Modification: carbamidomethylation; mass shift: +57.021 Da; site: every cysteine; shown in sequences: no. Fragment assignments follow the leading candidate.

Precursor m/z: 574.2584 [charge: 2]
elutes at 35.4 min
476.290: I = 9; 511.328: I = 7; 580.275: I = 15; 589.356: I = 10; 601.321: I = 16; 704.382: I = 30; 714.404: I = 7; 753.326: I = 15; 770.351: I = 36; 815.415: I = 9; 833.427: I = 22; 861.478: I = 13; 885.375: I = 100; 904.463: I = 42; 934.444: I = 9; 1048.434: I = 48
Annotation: 580.275 is y4, 770.351 is y5, 885.375 is y6, 1048.434 is y7, 753.326 is y5-NH3
Rank 1: VYDW(+3.99)FEER
Probability: 90%
Mods: oxidation to kynurenine on W4; Mass error: +3.5 ppm; Explained intensity: 55%; Backbone bonds with an ion: 4 of 7; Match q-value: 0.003; Protein's organism: Arabidopsis thaliana

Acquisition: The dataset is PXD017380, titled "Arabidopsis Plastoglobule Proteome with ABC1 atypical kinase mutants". The sample was sourced from Arabidopsis thaliana. Conditions of this sample: strain: Col-0; time: 2.5 weeks growth; medium: soil, 16 hour photoperiod. Proteins were cut into peptides with trypsin. MS instrument: Q Exactive.